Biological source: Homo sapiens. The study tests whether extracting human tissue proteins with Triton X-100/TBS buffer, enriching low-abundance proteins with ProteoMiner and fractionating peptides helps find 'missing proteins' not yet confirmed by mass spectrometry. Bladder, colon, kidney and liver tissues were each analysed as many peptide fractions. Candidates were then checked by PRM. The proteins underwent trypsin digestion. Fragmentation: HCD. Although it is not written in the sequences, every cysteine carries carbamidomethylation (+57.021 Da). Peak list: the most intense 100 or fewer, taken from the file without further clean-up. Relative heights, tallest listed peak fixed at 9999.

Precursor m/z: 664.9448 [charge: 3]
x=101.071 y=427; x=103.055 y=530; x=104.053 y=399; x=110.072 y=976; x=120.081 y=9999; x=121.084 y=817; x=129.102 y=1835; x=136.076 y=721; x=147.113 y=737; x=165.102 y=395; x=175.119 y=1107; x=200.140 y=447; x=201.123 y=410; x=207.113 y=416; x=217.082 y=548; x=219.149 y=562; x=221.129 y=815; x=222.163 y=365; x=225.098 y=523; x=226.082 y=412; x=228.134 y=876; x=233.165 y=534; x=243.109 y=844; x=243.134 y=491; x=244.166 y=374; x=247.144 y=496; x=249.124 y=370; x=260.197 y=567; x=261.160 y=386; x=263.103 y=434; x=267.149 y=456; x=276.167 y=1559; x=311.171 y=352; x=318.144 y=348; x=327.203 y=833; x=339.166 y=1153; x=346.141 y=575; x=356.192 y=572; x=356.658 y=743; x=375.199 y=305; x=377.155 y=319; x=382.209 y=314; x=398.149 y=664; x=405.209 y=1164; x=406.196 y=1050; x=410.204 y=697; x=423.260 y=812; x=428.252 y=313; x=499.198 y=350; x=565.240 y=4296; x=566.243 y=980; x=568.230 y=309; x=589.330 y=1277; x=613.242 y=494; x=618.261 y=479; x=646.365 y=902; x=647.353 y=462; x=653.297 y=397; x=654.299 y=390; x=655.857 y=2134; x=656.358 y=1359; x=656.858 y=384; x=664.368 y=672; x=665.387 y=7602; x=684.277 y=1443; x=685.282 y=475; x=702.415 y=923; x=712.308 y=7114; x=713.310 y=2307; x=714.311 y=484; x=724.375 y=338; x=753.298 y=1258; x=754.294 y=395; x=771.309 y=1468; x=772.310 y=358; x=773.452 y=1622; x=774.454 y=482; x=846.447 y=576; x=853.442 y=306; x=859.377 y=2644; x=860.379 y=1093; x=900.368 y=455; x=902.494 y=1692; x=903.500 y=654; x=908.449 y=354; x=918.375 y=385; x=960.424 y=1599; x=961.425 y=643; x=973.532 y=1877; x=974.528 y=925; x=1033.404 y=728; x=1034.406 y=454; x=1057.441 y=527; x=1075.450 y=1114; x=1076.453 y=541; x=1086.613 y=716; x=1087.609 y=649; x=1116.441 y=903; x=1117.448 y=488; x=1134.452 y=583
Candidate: MEHTNASFDTFFCETR
Probability: 99%
Elemental formula: C85H121N23O29S2 | Calculated mass: 1991.8142 Da | Backbone bonds with an ion: 13 of 15
Peak identities: immonium M = 104.053 | immonium H = 110.072 | immonium F = 120.081 | immonium F isotope = 121.084 | y1 = 175.119 | internal-DT = 217.082 | internal-TF-CO = 221.129 | internal-TF = 249.124 | internal-FD = 263.103 | y2 = 276.167 | y5++ = 356.658 | b7-H2O++ = 377.155 | b3 = 398.149 | y3 = 405.209 | b4 = 499.198 | y4 = 565.240 | y4 isotope = 566.243 | b5 = 613.242 | b6 = 684.277 | b6 isotope = 685.282 | y5 = 712.308 | y5 isotope = 713.310 | y5 2nd isotope = 714.311 | b7-H2O = 753.298 | b7 = 771.309 | b7 isotope = 772.310 | y6 = 859.377 | y6 isotope = 860.379 | b8-H2O = 900.368 | b8 = 918.375 | y7 = 960.424 | y7 isotope = 961.425 | b9 = 1033.404 | b9 isotope = 1034.406 | y8-H2O = 1057.441 | y8 = 1075.450 | y8 isotope = 1076.453 | b10-H2O = 1116.441 | b10-H2O isotope = 1117.448 | b10 = 1134.452
Probable co-eluting peptide: QNLAEAITLAER [z=2] - b2 = 243.109 | b3 = 356.192 | y3 = 375.199 | y5 = 589.330 | y6 = 702.415 | y7 = 773.452 | y8 = 902.494 | y9 = 973.532 | y10 = 1086.613